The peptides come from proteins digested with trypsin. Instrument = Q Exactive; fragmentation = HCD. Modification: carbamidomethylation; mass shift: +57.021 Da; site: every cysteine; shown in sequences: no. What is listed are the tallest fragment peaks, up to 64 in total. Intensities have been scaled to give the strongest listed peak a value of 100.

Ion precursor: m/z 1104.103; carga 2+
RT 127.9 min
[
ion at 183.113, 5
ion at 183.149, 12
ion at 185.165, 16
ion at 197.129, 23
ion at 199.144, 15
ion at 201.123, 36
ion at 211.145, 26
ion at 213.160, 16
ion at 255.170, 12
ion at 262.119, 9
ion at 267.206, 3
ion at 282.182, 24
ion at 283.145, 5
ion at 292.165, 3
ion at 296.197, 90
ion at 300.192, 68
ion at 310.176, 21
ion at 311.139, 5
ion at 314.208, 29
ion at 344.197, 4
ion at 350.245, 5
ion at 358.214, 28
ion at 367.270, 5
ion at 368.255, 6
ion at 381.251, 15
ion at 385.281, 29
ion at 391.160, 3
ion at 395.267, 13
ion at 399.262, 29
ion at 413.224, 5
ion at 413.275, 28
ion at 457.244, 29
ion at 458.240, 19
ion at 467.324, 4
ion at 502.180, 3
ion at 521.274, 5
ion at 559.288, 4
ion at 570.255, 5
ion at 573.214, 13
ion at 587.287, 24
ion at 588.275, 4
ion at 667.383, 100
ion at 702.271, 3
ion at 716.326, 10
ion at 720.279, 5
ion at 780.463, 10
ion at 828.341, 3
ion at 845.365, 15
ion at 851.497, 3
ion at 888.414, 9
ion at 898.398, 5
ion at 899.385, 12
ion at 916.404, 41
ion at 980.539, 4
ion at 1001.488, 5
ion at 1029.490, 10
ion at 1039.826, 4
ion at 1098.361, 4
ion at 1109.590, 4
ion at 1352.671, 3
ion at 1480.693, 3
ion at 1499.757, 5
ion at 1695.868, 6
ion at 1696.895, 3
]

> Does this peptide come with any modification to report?
Modifications to report: none.

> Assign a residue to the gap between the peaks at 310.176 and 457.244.
A residue mass of 147.068, that of phenylalanine (F), matches the observed gap of 147.068.

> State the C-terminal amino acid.
K (lysine).

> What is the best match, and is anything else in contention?
ISLVVPVFNEEEAIPIFYK 99%

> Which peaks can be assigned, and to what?
183.113: b2-H2O
183.149: internal IP-CO
185.165: internal LV-CO
197.129: internal VP
199.144: internal VV
201.123: b2
211.145: internal IP
213.160: internal LV
262.119: internal FN
282.182: internal AIP
283.145: internal FY-CO
292.165: y2-H2O
296.197: b3-H2O
300.192: internal SLV
310.176: y2
311.139: internal FY
314.208: b3
344.197: internal PVF
358.214: internal PIF
385.281: a4
391.160: internal FNE
395.267: b4-H2O
399.262: internal SLVV
413.275: b4
457.244: y3
458.240: internal PVFN
502.180: internal NEEE
521.274: internal PIFY
587.287: internal PVFNE
667.383: y5
716.326: internal PVFNEE
780.463: y6
851.497: y7
980.539: y8
1109.590: y9
1352.671: y11
1499.757: y12
1695.868: y14